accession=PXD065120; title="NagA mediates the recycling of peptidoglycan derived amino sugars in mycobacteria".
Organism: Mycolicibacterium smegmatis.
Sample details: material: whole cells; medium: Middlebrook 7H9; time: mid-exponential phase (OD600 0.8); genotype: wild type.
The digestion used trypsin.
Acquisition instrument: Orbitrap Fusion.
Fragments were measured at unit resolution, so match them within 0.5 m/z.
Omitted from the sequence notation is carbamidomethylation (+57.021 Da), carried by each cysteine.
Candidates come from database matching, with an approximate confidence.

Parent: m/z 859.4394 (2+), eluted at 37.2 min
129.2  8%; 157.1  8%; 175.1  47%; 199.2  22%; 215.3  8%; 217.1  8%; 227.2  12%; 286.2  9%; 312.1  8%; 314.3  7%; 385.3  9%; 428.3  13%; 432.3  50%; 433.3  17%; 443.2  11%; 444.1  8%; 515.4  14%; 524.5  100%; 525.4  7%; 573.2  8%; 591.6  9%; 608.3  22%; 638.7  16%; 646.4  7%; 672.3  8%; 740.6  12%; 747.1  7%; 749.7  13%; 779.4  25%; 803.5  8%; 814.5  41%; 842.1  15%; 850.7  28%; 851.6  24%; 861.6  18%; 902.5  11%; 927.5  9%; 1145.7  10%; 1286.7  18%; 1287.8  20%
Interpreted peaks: y1 (175.1), y4 (432.3), y9^2 (524.5), y11^2 (638.7), b2 (227.2), b3 (314.3), b4 (443.2), b11 (1286.7), b12^2 (672.3), y1-H2O (157.1), y8-NH3 (902.5), y9-H2O^2 (515.4), a2 (199.2), a3 (286.2), precursor-H2O^2 (850.7), y4 M+1 (433.3)
Peptide: LLSEIDQSERDGVTR (very strong)
PTMs: none; Calculated monoisotopic mass: 1716.8642 Da; Mass error: +0.0 ppm; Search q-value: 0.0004; Protein match: 2-amino-4-hydroxy-6-hydroxymethyldihydropteridine diphosphokinase (folK, I7FM76); Position in protein: 150-164; Species: Mycolicibacterium smegmatis; Neutral mass: 1716.864 Da